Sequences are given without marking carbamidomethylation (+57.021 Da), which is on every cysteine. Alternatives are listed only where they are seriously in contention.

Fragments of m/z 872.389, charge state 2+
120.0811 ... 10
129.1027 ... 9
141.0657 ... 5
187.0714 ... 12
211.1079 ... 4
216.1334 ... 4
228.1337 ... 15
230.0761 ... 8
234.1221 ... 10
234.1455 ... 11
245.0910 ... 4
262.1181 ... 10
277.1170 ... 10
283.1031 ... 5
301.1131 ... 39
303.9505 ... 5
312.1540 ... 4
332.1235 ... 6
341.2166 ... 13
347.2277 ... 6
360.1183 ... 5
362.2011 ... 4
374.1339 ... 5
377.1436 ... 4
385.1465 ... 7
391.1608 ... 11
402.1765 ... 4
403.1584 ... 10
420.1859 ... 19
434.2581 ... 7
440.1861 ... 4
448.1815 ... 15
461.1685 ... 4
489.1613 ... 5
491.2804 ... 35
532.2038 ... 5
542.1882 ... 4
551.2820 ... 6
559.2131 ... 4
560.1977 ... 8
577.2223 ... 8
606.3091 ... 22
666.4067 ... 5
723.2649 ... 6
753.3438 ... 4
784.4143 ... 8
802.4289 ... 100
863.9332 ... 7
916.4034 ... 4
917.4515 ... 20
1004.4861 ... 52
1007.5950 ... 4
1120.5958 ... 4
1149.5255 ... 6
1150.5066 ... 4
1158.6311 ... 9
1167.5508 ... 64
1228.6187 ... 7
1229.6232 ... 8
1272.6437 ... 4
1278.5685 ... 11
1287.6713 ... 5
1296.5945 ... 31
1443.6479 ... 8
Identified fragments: imm. F 120.08, y1-H2O+ 129.10, b2+ 187.07, y2-H2O+ 216.13, int(DN) 230.08, int(NF-CO) 234.12, y2+ 234.15, int(NF) 262.12, int(FE) 277.12, b3-H2O+ 283.10, b3+ 301.11, int(DPV) 312.15, y3+ 347.23, int(DNF) 377.14, int(NFE) 391.16, a4+ 420.19, y4+ 434.26, b4+ 448.18, y5+ 491.28, b5-H2O+ 559.21, b5-NH3+ 560.20, b5+ 577.22, y6+ 606.31, b6-NH3+ 723.26, y8-H2O+ 784.41, y8+ 802.43, y9+ 917.45, y10+ 1004.49, y11-H2O+ 1149.53, y11+ 1167.55, y12-H2O+ 1278.57, y12+ 1296.59, y13+ 1443.65
Match: ADNFEYSDPVDGSISK (99%)
Modifications: none
Calculated mass: 1742.7635 Da
Cleavages seen: 12 of 15
Source protein: Phosphoglucomutase-1 (Pgm1, Q9D0F9)
Protein's organism: Mus musculus
Observed mass: 1742.763 Da
Order taken from the database: A1-D2, P9-V10, S15-K16

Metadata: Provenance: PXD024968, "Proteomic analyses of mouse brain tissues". Source organism: Mus musculus. The sample was digested using trypsin. Spectra were acquired by HCD fragmentation; the instrument was Q Exactive HF.